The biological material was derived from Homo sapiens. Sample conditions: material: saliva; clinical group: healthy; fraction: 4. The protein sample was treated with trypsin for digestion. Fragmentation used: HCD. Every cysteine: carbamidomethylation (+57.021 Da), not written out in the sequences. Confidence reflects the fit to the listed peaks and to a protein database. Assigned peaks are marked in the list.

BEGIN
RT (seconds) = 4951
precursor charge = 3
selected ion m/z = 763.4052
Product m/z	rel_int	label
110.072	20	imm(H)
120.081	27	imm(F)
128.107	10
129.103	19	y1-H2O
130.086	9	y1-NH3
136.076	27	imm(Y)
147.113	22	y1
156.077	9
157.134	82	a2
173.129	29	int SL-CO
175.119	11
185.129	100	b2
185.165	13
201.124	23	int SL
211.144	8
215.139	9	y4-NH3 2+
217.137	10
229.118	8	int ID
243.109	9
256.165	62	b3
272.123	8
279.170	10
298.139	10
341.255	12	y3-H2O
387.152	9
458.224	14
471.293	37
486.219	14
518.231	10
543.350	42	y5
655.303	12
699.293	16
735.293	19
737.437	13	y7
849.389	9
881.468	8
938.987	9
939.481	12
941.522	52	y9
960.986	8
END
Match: IAAIDSLN(deam)QYTRGFGHPSLVK
Estimated probability: 60%
Other possibilities: IAAIDSLNQ(deam)YTRGFGHPSLVK, probability 30%
Observed mass: 2287.194 Da